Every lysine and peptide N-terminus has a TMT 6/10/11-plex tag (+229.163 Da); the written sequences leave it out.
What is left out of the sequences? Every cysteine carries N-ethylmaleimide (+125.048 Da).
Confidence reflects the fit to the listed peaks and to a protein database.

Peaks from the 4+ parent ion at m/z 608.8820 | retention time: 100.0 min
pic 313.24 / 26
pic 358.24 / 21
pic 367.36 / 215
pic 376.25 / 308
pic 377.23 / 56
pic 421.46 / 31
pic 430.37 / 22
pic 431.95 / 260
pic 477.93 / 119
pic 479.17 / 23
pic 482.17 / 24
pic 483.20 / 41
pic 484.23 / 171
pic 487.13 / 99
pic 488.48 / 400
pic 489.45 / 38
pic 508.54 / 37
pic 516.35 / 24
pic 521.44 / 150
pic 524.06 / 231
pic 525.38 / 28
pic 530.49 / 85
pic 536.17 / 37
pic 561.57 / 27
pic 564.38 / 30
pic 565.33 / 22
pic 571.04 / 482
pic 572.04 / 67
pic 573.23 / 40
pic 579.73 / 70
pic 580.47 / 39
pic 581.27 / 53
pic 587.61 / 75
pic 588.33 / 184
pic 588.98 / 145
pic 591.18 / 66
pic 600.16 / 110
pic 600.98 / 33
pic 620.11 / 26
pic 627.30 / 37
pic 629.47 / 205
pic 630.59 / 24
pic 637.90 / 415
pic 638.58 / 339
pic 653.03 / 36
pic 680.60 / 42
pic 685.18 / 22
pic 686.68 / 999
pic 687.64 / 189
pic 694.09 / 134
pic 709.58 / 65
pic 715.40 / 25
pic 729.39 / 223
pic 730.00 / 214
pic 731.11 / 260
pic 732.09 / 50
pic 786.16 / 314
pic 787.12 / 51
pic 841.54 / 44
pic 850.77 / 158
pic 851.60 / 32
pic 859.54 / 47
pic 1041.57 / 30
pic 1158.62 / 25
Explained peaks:
y_2++	367.36
y_1	376.25
y_1 M+1	377.23
y_3++	431.95
b_8-H2O++	477.93
b_8++	487.13
y_4++	488.48
b_9-H2O++	521.44
y_5++	524.06
b_9++	530.49
b_10-H2O++	571.04
y_6++	588.33
b_11++	629.47
y_7++	637.90
b_12++	694.09
b_5	715.40
b_13++	729.39
y_9++	731.11
b_14++	786.16
b_15++ or y_12-H2O++	850.77
b_9-H2O	1041.57
Putative IDs:
1. LTGTLGSLSVVEAIEKK | very strong
Chemical formula: C101[13C]12H197N22[15N]3O32; Cleavages seen: 10 of 16; Protein: Microtubule-actin cross-linking factor 1, isoforms 1/2/3/4 (Macf1, Q9QXZ0); Organism: Mus musculus; Neutral mass: 2431.499 Da; Order taken from the database: L1-L5, G6-L8

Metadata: The biological source of the sample is Mus musculus. Protease used: trypsin. Run on LTQ Orbitrap Velos, fragmented with CID. Fragments were measured at unit resolution, so match them within 0.5 m/z.